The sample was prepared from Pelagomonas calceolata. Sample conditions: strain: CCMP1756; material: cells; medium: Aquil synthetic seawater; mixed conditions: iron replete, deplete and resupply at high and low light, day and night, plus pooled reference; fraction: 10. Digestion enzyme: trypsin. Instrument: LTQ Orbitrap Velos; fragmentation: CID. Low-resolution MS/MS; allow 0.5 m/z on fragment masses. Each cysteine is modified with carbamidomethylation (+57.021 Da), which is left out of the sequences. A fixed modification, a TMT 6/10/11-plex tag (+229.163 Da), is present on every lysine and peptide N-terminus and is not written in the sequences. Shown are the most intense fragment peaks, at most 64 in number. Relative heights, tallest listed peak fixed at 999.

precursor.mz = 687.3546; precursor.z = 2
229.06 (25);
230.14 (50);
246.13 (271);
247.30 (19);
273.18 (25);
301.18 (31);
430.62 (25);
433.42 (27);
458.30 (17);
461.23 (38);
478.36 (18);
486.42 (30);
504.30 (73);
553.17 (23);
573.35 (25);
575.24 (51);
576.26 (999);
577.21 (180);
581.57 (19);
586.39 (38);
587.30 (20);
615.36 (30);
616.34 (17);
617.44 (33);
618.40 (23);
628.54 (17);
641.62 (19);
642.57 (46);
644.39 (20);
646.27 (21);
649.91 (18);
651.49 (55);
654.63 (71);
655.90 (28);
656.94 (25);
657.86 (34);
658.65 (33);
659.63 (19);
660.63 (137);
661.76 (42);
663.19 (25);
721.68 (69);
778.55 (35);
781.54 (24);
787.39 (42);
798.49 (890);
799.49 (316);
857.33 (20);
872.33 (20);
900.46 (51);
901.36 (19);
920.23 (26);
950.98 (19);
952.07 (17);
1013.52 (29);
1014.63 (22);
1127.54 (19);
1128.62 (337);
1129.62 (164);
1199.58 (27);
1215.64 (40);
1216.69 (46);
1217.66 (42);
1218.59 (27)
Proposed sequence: ACDPNLIDAR - 0.99
PTMs: only the fixed ones
Monoisotopic mass: 1372.6972 Da
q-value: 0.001
Protein match: CS domain-containing protein (PECAL_3P16970, A0A8J2WKE2)
Position in protein: 96-105
Neutral mass: 1372.695 Da
Residues whose order the peaks leave open: P4-N5
Interpreted peaks:
ion	m/z
y2	246.13
y7	798.49
b1	301.18
b2	461.23
b3	576.26
b5	787.39
b6	900.46
b7	1013.52
b8	1128.62
b9	1199.58
y2-NH3	229.06
a1	273.18
b3 M+1	577.21
y7 M+1	799.49
b6 M+1	901.36
b7 M+1	1014.63
b8 M+1	1129.62